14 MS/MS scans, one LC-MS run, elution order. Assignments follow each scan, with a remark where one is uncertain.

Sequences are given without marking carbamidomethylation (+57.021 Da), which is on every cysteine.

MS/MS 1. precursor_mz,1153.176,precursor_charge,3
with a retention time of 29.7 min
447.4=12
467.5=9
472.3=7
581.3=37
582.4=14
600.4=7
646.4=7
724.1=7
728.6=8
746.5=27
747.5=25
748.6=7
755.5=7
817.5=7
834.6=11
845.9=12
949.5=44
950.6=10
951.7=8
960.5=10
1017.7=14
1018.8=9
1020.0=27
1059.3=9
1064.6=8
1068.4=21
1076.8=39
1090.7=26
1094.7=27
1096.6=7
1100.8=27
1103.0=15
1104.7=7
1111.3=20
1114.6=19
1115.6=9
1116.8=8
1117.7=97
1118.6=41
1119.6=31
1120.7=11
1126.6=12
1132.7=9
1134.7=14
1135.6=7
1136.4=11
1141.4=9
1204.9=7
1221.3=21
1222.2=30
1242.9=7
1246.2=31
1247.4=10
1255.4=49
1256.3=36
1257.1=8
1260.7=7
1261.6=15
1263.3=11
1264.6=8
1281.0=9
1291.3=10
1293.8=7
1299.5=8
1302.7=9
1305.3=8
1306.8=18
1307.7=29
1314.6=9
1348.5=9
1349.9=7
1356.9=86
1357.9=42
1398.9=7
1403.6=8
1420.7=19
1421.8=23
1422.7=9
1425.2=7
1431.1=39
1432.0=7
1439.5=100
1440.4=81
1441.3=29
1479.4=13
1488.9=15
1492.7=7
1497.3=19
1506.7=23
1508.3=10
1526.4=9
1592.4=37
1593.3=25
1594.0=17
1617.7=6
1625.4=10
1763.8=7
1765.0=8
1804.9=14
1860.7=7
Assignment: HAEQN(deam)GPVDGQGDNPGSQAAEHGADTAVPSDGDKK [moderate, 80%]; alternatively something else [very weak, 20%]
Neutral mass: 3456.506 Da
Fragment annotation:
1439.5 y30++
1356.9 b28++
1255.4 y26++
949.5 b9
1076.8 y22++
1592.4 b33++
581.3 b5
1246.2 y26-H2O++
1020.0 y21++
746.5 y7
1090.7 b22-H2O++
1221.3 b25++
1114.6 y11-H2O
1420.7 b14
582.4 b5 13C
1017.7 y10
1134.7 b11
447.4 y4
834.6 b8
1625.4 y33++
950.6 b9 13C
1018.8 y10 13C
1132.7 y11
1115.6 y11-H2O 13C
1403.6 b14-NH3
817.5 b8-NH3
1104.7 b34+++
1135.6 b11 13C
1860.7 b19
1260.7 y13

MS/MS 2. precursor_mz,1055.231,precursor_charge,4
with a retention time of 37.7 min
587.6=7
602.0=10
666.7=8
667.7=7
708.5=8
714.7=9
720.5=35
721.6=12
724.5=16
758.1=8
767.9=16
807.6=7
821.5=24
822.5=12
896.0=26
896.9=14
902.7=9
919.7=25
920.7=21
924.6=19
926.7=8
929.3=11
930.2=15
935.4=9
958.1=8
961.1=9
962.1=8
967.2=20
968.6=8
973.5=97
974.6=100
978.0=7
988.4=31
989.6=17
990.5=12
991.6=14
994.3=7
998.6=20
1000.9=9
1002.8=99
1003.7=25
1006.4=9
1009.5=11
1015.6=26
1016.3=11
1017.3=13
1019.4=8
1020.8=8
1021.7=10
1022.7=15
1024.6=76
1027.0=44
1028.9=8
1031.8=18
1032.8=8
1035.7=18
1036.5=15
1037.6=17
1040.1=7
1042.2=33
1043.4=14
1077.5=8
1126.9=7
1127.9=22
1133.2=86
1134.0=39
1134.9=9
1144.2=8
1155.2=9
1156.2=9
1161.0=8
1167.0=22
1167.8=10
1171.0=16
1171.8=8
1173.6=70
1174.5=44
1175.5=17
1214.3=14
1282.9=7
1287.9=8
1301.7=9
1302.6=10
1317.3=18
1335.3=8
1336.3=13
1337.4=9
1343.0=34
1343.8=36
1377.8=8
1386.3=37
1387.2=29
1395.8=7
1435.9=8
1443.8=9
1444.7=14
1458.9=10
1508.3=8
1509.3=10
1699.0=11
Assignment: NPGSTNHIPFHEDSPCGSQNSSEHSVIKPSPGDSSGN(deam)LSR [weak, 40%]; alternatively NPGSTNHIPFHEDSPCGSQNSSEHSVIKPSPGDSSGNLSR picked at isotope +1 [very weak, 30%]; alternatively NPGSTN(deam)HIPFHEDSPCGSQNSSEHSVIKPSPGDSSGNLSR [very weak, 5%]; alternatively something else [very weak, 25%]
Neutral mass: 4216.895 Da
Fragment annotation, taking the likeliest candidate:
1386.3 y27++
1343.0 y26++
896.0 b16++ or y26+++
821.5 b8
924.6 b17++
822.5 b8 13C
1021.7 y20++
602.0 b11++
1458.9 b27++
1302.6 y13
1006.4 y29+++
758.1 y15++
1077.5 y11
1377.8 y27-H2O++
978.0 y19++

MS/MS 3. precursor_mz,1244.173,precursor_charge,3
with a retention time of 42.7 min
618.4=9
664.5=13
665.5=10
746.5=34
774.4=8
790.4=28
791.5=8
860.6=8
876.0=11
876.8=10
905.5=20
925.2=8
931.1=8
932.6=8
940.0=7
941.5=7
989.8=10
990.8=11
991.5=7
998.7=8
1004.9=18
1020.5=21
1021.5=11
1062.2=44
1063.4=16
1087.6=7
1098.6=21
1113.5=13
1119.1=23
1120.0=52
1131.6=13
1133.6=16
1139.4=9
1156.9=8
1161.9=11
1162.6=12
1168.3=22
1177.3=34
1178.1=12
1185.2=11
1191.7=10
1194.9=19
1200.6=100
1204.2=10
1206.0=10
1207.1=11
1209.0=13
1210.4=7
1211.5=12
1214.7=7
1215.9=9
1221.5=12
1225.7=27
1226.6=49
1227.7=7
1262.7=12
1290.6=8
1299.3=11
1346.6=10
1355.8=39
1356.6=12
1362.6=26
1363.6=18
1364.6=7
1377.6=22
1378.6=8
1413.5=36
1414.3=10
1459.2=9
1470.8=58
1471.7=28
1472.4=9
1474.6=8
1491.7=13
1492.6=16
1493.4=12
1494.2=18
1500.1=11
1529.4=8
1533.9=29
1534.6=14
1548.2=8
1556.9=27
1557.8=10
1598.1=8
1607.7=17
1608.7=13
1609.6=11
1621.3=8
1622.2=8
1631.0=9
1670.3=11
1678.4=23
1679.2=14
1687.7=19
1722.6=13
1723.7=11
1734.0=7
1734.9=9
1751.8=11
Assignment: LKDLGHPVEEEDESGDQ(deam)EDDDDEIDDGDKDQDI [moderate, 80%]; alternatively something else [very weak, 20%]
Neutral mass: 3729.497 Da
Fragment annotation:
1200.6 b32+++
1470.8 b26++
1120.0 b20++
1062.2 b19++
1413.5 b25++
746.5 b13++
1177.3 b21++
790.4 y7
1362.6 b12 or y24-H2O++
1377.6 y12
1020.5 y9
905.5 y8
1687.7 y30++
1607.7 y14
1133.6 y10
1492.6 y13
664.5 b6
1491.7 b13
1608.7 y14 13C
1722.6 y15
1493.4 y13 13C
1262.7 y11
1723.7 y15 13C
1185.2 y21++
1021.5 y9 13C
876.0 b16++
989.8 b9
618.4 y5
1621.3 b29++
1378.6 y12 13C
860.6 b8
1548.2 b28-H2O++
791.5 y7 13C

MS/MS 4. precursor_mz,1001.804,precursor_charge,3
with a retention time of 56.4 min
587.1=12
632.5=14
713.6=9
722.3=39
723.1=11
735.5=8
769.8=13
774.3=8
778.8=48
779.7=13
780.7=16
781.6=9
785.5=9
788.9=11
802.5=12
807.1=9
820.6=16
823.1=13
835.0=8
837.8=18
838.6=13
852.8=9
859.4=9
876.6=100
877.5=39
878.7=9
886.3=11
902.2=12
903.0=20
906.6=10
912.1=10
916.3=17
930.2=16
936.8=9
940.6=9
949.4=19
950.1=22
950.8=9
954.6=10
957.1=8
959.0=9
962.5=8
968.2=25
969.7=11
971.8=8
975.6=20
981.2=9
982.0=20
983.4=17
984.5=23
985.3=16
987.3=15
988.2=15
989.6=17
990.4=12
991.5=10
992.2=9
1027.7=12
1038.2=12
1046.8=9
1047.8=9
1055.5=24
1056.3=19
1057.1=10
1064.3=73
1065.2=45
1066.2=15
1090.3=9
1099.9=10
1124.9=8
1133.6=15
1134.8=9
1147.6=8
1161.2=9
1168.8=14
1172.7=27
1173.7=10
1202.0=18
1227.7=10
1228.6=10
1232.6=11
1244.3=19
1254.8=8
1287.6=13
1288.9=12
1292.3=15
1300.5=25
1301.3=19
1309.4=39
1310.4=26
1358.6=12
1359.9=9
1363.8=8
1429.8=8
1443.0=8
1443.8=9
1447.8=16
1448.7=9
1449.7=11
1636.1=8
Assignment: SFQALHTAN(deam)QMVNICDPAQPETYPAAK [weak, 50%]; alternatively SFQ(deam)ALHTANQMVNICDPAQPETYPAAK [very weak, 25%]; alternatively SFQALHTANQ(deam)MVNICDPAQPETYPAAK [very weak, 10%]; alternatively something else [very weak, 15%]
Protein match: Alpha-mannosidase 2C1 (Man2c1, Q91W89)
Neutral mass: 3002.390 Da
Fragment annotation, taking the likeliest candidate:
876.6 y8
1064.3 b19++
778.8 b14++
1309.4 b23++
722.3 b13++
877.5 y8 13C
1172.7 y11
837.8 y15++
1447.8 y13
1287.6 y12
1173.7 y11 13C
1448.7 y13 13C
785.5 b7
1443.8 b13

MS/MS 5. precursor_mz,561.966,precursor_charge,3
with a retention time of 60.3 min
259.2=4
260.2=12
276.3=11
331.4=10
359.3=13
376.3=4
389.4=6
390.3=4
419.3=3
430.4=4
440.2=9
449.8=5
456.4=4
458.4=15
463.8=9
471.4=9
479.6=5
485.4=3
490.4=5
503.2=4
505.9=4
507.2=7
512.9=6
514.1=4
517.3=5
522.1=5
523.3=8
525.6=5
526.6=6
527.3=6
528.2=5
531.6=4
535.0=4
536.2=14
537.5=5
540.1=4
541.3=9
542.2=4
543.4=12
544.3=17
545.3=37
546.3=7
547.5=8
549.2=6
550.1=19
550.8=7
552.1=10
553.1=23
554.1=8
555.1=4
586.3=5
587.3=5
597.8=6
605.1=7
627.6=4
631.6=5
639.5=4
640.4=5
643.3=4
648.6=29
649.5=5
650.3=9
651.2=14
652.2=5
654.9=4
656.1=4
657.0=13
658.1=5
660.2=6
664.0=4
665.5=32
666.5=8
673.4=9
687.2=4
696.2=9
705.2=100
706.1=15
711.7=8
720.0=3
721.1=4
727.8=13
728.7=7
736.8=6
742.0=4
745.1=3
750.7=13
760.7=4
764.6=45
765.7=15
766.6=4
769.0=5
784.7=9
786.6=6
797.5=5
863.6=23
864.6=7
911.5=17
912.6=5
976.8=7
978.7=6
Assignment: FQLSN(deam)GHLLSPLGSGR [weak, 40%]; alternatively DKSYQKAVLEDIFK [very weak, 10%]; alternatively something else [weak, 50%]
Neutral mass: 1682.876 Da
Fragment annotation, taking the likeliest candidate:
705.2 y14++
648.6 y13++
550.1 b10++
359.3 y4-NH3 or y11-H2O+++
276.3 b2
673.4 y7
786.6 y8
586.3 y6
376.3 y4

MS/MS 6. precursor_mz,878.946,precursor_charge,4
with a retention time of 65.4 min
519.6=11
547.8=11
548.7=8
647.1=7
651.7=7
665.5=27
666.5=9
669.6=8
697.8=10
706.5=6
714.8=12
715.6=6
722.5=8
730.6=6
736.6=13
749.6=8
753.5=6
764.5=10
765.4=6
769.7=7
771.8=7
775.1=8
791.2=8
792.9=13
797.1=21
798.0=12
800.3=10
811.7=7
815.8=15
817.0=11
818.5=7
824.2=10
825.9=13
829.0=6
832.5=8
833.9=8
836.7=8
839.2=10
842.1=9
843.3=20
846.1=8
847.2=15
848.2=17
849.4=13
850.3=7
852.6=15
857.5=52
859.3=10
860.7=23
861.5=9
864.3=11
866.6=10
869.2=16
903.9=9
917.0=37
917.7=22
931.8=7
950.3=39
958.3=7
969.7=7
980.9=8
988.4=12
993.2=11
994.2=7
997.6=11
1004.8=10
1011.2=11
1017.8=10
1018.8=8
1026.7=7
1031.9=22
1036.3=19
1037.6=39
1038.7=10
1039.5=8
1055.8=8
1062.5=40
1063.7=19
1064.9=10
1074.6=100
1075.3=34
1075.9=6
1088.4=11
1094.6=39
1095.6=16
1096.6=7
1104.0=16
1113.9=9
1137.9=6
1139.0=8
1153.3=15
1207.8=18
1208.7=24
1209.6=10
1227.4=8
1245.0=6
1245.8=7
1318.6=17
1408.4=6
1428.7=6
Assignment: YQDEEVLPPEHISPQ(deam)VTNEVLGPELVHVSEK [weak, 50%]; alternatively YQDEEVLPPEHISPQVTNEVLGPELVHVSEK picked at isotope +1 [very weak, 20%]; alternatively YQ(deam)DEEVLPPEHISPQVTNEVLGPELVHVSEK [very weak, 10%]; alternatively YQDEEVLPPEHISPQVTN(deam)EVLGPELVHVSEK [very weak, 10%]
Protein match: Disks large homolog 1 (Dlg1, Q811D0)
Neutral mass: 3511.755 Da
Fragment annotation, taking the likeliest candidate:
1074.6 y29+++
950.3 y26+++
1094.6 y10
1037.6 y9
665.5 b5
1207.8 y11
1318.6 y24++
1095.6 y10 13C
1104.0 b19++
825.9 y15++
519.6 y9++
1038.7 y9 13C
764.5 b6
666.5 b5 13C
669.6 b11++
811.7 y7
1408.4 b25++

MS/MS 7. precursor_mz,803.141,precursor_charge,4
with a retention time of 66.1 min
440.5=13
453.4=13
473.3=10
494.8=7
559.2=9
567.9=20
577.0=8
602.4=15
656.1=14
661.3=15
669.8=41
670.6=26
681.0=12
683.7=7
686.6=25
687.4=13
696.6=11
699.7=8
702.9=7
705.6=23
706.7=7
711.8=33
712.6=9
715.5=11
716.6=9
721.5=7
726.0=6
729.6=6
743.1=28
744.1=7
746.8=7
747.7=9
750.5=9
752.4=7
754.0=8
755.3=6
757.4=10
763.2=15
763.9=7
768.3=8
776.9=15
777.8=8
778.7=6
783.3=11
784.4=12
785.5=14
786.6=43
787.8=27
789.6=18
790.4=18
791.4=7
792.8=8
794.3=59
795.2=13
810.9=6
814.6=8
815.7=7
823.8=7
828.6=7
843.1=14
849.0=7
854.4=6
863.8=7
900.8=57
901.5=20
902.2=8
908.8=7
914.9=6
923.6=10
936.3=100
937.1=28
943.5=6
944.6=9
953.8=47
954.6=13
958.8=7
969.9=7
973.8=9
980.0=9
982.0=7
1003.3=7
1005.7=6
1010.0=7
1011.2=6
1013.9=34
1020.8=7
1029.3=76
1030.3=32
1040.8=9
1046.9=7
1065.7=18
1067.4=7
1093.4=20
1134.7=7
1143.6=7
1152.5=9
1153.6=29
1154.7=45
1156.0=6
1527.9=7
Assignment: AVTLHDQGTTQWADLSSQ(deam)FYLREEDIGK [weak, 55%]; alternatively AVTLHDQGTTQWADLSSQFYLREEDIGK picked at isotope +1 [very weak, 20%]; alternatively AVTLHDQGTTQ(deam)WADLSSQFYLREEDIGK [very weak, 5%]; alternatively something else [very weak, 20%]
Neutral mass: 3208.535 Da
Fragment annotation, taking the likeliest candidate:
936.3 y16++
1029.3 y17++
900.8 y15++
669.8 b12++
1013.9 y26+++
705.6 b13++
1093.4 y18++
763.2 b14++ or y19+++
923.6 b9
1152.5 b11
577.0 b11++

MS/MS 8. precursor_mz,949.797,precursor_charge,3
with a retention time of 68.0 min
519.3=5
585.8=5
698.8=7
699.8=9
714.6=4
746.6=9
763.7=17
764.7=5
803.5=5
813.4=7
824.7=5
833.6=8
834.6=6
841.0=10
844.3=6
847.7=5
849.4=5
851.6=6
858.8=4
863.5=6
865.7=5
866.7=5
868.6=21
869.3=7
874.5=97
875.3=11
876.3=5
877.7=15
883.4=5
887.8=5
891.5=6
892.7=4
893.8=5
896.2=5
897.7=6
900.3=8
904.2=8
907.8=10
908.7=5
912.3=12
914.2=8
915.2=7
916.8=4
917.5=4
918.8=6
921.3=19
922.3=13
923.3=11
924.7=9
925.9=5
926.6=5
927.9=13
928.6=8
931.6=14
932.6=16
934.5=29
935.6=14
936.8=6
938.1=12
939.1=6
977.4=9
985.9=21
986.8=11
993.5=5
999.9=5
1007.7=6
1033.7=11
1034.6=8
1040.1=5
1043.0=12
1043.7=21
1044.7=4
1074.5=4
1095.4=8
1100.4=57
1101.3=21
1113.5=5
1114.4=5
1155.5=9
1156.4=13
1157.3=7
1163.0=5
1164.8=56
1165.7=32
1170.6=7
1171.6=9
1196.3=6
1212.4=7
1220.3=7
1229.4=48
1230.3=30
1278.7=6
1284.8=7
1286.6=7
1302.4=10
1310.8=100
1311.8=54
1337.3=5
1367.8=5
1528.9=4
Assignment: ILYEEN(deam)DESEVEIIHVTSPMLETR [weak, 55%]; alternatively ILYEENDESEVEIIHVTSPMLETR picked at isotope +1 [very weak, 10%]; alternatively something else [very weak, 35%]
Neutral mass: 2846.369 Da
Fragment annotation, taking the likeliest candidate:
1310.8 y22++
874.5 y22+++
1100.4 y19++ or b19++
1164.8 y20++
1229.4 y21++
934.5 y8
985.9 y17++
868.6 y15-H2O++ or y22-H2O+++
921.3 y16++
763.7 y13++
877.7 y15++
935.6 y8 13C
912.3 y23+++ or y16-H2O++
1033.7 y9
907.8 b15++
746.6 y6
833.6 y7
1034.6 y9 13C
1170.6 y10
1286.6 b22++
1367.8 y23++
1337.3 b23++
519.3 b4

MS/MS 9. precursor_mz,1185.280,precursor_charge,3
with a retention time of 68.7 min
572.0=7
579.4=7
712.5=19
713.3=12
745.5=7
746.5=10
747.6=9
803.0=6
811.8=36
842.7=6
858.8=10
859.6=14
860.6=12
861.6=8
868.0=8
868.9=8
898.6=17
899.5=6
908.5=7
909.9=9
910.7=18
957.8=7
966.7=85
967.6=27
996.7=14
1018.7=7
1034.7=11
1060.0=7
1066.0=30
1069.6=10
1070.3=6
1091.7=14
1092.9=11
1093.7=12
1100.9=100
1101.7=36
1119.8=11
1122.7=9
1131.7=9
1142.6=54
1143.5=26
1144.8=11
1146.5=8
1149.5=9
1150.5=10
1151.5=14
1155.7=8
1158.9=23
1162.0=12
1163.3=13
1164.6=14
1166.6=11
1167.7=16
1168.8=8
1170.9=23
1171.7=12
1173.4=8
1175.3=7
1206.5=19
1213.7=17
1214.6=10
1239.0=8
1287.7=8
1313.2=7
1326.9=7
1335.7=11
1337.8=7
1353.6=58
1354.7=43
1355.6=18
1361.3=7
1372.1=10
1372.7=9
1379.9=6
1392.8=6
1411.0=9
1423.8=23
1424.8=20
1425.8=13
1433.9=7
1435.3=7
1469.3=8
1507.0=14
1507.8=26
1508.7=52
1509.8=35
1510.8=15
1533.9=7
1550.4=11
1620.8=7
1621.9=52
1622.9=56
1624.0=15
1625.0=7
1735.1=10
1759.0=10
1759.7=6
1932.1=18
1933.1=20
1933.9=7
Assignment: no reliable match
Neutral mass: 3552.818 Da

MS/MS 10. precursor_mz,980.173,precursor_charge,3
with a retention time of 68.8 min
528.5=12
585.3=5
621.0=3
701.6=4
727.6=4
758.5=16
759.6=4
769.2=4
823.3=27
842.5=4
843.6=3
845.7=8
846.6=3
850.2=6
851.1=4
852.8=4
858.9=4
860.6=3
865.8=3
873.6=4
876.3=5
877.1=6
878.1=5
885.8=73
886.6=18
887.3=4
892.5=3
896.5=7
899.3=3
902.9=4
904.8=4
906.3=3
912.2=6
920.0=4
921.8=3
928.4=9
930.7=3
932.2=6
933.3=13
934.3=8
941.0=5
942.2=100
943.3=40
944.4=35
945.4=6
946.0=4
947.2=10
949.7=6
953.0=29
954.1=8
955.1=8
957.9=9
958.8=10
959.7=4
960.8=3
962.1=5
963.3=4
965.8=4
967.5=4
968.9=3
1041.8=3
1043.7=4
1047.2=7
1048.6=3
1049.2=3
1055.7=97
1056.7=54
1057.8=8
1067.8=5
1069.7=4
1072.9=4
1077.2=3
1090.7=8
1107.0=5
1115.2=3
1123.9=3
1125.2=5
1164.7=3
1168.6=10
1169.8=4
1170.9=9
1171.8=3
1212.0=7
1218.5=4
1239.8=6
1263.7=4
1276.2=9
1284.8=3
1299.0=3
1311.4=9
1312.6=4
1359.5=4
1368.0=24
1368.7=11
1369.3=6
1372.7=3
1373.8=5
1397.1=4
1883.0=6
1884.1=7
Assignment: AYYISEDPKDFQLQ(deam)ALPLSGNAQALGK [weak, 45%]; alternatively AYYISEDPKDFQLQALPLSGNAQALGK picked at isotope +1 [very weak, 35%]; alternatively AYYISEDPKDFQ(deam)LQALPLSGNAQALGK [very weak, 10%]
Protein match: Diacylglycerol kinase theta (Dgkq, Q6P5E8)
Neutral mass: 2937.497 Da
Fragment annotation, taking the likeliest candidate:
942.2 b16++
1055.7 y11
885.8 b15++
1056.7 y11 13C
1368.0 b25++
758.5 y8
528.5 y11++
1168.6 y12
958.8 y10
928.4 y18-NH3++
1311.4 b24++ or b11-H2O
1276.2 b23++
1170.9 y22++
845.7 y9
1239.8 y13
1067.8 b9
727.6 b6
959.7 y10 13C
759.6 y8 13C
842.5 b7
1169.8 y12 13C
1049.2 y20++
846.6 y9 13C

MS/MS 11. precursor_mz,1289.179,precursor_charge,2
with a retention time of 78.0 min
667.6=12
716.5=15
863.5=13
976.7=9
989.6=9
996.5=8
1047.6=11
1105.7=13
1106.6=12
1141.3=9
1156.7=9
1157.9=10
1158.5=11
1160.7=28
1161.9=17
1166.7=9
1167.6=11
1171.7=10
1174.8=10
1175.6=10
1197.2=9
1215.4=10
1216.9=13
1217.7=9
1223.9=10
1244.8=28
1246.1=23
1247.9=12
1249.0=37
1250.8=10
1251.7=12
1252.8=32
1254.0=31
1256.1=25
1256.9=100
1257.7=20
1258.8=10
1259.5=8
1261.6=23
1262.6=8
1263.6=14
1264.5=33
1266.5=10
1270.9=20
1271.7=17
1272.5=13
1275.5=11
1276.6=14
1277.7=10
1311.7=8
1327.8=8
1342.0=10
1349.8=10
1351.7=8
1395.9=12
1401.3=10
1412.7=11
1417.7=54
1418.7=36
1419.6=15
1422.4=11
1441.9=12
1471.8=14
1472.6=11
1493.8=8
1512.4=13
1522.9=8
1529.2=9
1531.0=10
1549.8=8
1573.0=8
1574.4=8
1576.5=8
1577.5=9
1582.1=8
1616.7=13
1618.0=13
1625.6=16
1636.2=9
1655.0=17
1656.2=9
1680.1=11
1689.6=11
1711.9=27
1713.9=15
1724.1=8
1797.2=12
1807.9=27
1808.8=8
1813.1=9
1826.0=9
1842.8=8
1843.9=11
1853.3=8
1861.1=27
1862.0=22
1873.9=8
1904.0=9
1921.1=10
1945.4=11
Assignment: LYVVNLYGPTHTLELM(ox)PPDIFK picked at isotope +1 [moderate, 80%]; alternatively something else [very weak, 20%]
Neutral mass: 2576.343 Da (M+1 peak)
Fragment annotation:
1861.1 b16
1711.9 y15
1862.0 b16 13C
1655.0 y14
716.5 y6
1713.9 b15
1471.8 b13
1105.7 y9
863.5 y7
1656.2 y14 13C
976.7 y8
1573.0 a14

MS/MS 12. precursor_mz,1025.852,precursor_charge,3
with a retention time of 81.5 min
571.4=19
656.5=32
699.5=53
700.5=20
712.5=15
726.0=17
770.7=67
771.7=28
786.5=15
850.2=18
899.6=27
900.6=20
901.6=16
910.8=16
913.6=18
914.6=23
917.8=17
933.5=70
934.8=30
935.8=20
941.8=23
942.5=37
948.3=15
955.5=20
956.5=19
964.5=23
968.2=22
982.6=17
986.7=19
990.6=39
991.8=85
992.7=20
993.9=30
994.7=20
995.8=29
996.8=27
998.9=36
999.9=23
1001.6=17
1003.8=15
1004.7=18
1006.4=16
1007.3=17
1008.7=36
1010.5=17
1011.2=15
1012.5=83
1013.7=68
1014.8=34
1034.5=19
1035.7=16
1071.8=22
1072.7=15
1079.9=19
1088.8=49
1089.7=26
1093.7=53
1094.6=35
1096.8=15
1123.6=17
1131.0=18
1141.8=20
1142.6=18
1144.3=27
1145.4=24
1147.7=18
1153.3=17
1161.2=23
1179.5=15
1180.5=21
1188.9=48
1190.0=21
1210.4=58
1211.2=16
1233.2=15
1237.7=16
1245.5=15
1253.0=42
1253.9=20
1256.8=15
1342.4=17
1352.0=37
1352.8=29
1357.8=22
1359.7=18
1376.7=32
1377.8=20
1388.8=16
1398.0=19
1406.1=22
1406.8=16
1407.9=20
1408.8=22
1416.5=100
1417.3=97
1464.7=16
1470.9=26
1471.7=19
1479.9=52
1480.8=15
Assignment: EITQVQSLIQ(deam)DTNDINDITYADLNLPK [weak, 40%]; alternatively EITQVQSLIQDTN(deam)DINDITYADLNLPK [very weak, 25%]; alternatively EITQVQSLIQDTNDIN(deam)DITYADLNLPK [very weak, 10%]; alternatively EITQVQSLIQDTNDINDITYADLNLPK picked at isotope +1 [very weak, 5%]
Protein match: Tyrosine-protein phosphatase non-receptor type substrate 1 (Sirpa, P97797)
Neutral mass: 3074.534 Da
Fragment annotation, taking the likeliest candidate:
1012.5 b9 or b18-H2O++
933.5 y8
770.7 y7
699.5 y6
1188.9 y21++ or b21++
1253.0 y22++
1376.7 y12
771.7 y7 13C
899.6 b8
1357.8 b12
968.2 y17++
1141.8 b10
1377.8 y12 13C
900.6 b8 13C
700.5 y6 13C
571.4 b5
1034.5 y9
1147.7 y10
910.8 y16++
786.5 b7
1256.8 b11

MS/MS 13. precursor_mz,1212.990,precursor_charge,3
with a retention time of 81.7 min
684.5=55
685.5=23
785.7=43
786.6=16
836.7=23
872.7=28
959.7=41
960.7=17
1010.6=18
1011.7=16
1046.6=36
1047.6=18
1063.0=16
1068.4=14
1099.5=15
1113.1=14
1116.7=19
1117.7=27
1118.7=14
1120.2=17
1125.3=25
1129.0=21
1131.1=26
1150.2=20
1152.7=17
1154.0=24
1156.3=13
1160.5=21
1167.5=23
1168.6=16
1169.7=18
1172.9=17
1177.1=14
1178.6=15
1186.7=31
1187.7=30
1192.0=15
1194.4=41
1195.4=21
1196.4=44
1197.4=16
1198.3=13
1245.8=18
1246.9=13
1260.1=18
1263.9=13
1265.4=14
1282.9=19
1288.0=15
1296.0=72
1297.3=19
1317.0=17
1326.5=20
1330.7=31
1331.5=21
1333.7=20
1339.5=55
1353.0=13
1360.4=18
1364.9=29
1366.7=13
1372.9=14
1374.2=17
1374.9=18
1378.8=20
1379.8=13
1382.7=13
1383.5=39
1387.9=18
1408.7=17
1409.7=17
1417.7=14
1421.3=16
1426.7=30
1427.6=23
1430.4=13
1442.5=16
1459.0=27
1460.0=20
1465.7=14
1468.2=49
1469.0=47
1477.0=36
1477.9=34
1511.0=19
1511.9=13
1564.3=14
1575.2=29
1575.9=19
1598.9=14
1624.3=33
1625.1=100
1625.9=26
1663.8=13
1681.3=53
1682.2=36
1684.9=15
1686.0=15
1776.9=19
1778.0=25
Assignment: HAVPTNSLTGNAYALSSPLQLLAAQASSSTPVVITR picked at isotope +1 [strong, 90%]
Modifications: none
Protein match: Forkhead box protein K1 (Foxk1, P42128)
Neutral mass: 3635.948 Da (M+1 peak)
Fragment annotation:
1296.0 b26++
1339.5 b27++
684.5 y6
1681.3 b34++
1196.4 b24++
785.7 y7
959.7 y9
1046.6 y10
1477.0 b30++
1624.3 b33++
1426.7 b29++
1575.2 b32++
872.7 y8
1117.7 y11
1125.3 b22++
685.5 y6 13C
1511.0 b15
1387.9 y14
1047.6 y10 13C
1245.8 y12
1317.0 y13
960.7 y9 13C
1120.2 y22++
786.6 y7 13C
1686.0 b17 13C
1684.9 b17
1465.7 y29++
1118.7 y11 13C
1246.9 y12 13C
1511.9 b15 13C

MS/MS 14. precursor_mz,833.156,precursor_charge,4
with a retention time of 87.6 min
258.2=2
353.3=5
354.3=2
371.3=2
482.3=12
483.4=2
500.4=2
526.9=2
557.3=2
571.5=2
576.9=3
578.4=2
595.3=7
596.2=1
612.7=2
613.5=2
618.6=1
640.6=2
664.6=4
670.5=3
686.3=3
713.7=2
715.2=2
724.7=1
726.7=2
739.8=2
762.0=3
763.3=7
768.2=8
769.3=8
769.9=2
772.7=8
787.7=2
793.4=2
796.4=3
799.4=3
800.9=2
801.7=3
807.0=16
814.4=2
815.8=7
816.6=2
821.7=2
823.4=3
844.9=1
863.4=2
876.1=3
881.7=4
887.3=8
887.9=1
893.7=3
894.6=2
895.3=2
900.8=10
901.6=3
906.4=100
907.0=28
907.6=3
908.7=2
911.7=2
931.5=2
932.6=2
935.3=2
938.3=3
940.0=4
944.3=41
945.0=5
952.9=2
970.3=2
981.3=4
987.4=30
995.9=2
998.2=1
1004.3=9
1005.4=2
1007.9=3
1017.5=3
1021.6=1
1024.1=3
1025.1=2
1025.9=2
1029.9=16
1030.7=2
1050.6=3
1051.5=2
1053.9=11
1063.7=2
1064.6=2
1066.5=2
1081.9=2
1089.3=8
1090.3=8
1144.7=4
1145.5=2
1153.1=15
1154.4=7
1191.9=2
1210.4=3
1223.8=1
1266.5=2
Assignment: EIQELGQLIQAVQQCIEAAGHEHQ(deam)PDMQK [very weak, 35%]; alternatively EIQELGQLIQAVQQCIEAAGHEHQPDMQ(deam)K [very weak, 20%]; alternatively EIQELGQLIQAVQ(deam)QCIEAAGHEHQPDMQK [very weak, 15%]; alternatively EIQELGQLIQAVQQCIEAAGHEHQPDMQK picked at isotope +1 [very weak, 5%]; alternatively something else [very weak, 25%]
Neutral mass: 3328.595 Da
Fragment annotation, taking the likeliest candidate:
906.4 y24+++
944.3 y25+++
987.4 y26+++
1029.9 y27+++
807.0 y21+++
482.3 b4-H2O
1053.9 y18++
900.8 y24-H2O+++ or y24-NH3+++
1004.3 y17++
1090.3 b20++
796.4 y14++
670.5 b6
911.7 b8
483.4 b4-H2O 13C
500.4 b4

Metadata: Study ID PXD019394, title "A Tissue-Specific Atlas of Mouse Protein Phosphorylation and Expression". Derived from Mus musculus. Experimental condition: run type: fraction series; material: brain; extract: whole proteome, in-gel tryptic digest; fraction: 5. The digesting enzyme was trypsin. MS instrument: LTQ Orbitrap | fragmentation: CID. MS2 resolution: low (0.5 m/z tolerance).